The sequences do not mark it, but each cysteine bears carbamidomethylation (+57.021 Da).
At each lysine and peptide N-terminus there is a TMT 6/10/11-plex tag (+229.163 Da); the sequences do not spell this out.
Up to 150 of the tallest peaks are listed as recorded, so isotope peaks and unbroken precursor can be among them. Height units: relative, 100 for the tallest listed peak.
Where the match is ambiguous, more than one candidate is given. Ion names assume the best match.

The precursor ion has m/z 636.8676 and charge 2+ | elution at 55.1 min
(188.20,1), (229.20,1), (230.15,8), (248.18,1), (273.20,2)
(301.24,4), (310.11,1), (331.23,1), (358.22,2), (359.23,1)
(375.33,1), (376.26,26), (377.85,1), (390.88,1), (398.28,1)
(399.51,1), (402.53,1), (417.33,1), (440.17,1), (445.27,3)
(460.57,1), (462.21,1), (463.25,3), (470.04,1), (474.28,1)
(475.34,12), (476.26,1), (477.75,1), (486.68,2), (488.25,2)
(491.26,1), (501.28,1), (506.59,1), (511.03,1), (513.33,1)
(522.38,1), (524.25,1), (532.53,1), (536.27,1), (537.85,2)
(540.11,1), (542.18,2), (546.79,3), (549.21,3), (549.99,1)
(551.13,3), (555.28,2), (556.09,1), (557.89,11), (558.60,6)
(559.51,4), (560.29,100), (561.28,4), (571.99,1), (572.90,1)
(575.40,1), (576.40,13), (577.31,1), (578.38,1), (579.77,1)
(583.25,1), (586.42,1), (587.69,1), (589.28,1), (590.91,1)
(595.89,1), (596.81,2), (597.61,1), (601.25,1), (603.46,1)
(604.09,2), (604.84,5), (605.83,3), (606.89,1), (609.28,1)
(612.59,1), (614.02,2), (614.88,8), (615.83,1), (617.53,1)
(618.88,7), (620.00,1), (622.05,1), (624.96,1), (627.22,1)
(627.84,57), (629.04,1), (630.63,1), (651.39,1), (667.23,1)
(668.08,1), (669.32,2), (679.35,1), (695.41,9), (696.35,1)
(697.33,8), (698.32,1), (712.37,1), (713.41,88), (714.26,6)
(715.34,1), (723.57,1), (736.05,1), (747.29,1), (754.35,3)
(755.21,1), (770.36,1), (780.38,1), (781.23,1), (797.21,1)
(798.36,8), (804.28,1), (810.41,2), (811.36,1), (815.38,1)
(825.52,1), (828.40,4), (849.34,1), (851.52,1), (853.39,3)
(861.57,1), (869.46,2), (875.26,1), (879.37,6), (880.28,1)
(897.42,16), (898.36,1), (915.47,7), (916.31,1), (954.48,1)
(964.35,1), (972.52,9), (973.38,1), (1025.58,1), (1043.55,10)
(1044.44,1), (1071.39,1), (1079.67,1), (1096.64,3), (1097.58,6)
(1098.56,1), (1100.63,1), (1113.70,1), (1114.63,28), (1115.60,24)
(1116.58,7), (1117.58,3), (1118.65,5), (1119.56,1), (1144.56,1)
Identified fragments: 560.29 (b4), 713.41 (y4), 627.84 (precursor-H2O^2), 376.26 (y1), 897.42 (b7), 576.40 (y3), 475.34 (y2), 972.52 (y7), 695.41 (y4-H2O), 798.36 (b6), 697.33 (b5), 915.47 (y6), 714.26 (y4 M+1), 879.37 (b7-H2O), 828.40 (y5), 561.28 (b4 M+1), 301.24 (b1), 445.27 (b3), 869.46 (a7), 273.20 (a1), 810.41 (y5-H2O), 669.32 (a5), 898.36 (b7 M+1), 696.35 (y4-H2O M+1), 973.38 (y7 M+1), 476.26 (y2 M+1), 577.31 (y3 M+1), 698.32 (b5 M+1), 916.31 (y6 M+1), 811.36 (y5-H2O M+1), 880.28 (b7-H2O M+1)
Peptide matches: {"AGSDHTVK": "99%"}
Modifications: only the fixed ones
Elemental formula: C49[13C]8H95N13[15N]2O17
Theoretical neutral mass: 1271.7239 Da
Intensity explained: 63%
Bonds covered: 7 of 7
Species: Rattus norvegicus

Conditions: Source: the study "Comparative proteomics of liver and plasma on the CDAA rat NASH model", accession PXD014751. Sample from Rattus norvegicus. Sample conditions: strain: Han Wistar (RjHan:WI); time: 12 weeks on diet; diet: CDAA and CSAA animals mixed in one TMT plex. Protein digestion was performed with trypsin. Measured on Orbitrap Fusion Lumos (CID). Fragment m/z values are accurate only to about 0.5.